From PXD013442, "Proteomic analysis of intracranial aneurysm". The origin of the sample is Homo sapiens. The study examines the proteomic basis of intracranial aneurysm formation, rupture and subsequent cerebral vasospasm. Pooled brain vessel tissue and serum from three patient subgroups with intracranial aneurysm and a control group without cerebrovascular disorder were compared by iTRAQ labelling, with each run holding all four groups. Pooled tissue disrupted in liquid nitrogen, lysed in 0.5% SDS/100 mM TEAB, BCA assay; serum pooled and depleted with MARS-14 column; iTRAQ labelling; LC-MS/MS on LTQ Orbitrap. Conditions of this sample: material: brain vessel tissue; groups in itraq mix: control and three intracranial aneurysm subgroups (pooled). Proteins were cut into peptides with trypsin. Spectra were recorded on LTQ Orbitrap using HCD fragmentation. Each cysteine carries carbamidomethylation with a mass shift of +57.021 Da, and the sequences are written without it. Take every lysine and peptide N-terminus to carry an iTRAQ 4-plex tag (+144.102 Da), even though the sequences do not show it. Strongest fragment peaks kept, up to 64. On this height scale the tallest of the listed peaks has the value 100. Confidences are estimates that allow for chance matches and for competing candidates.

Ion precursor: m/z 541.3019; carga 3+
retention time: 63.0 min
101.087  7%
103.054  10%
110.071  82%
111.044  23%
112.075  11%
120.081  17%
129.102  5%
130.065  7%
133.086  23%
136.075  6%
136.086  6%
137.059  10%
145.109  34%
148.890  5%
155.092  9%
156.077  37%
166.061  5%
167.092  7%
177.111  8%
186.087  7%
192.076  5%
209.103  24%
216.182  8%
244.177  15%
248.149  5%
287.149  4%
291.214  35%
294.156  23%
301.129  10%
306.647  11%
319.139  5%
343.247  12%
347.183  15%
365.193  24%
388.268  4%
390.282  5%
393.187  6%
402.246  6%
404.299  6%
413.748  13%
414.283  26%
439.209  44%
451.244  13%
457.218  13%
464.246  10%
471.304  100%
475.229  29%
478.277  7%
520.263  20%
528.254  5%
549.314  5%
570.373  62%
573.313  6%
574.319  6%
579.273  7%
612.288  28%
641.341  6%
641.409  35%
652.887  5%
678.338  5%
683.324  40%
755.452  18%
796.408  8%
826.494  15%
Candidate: VVAGVANALAHRYH, 0.90
PTMs: only the fixed ones
Theoretical neutral mass: 1620.8970 Da
Precursor mass error: -8.1 ppm
Intensity explained: 46%
Cleavages seen: 10 of 13
From protein: Hemoglobin subunit beta (HBB, P02070)
Residues: 132-145
Organism: Bos taurus
Neutral mass: 1620.884 Da
Stretches of unproven order: L9-R12
Peak assignments: 110.071 is imm. H, 136.075 is imm. Y, 145.109 is cleaved tag, 156.077 is y1, 186.087 is AN internal, 209.103 is AH internal, 216.182 is a1, 244.177 is b1, 301.129 is y2-H2O, 319.139 is y2, 343.247 is b2, 414.283 is b3, 471.304 is b4, 570.373 is b5, 641.409 is b6, 755.452 is b7, 826.494 is b8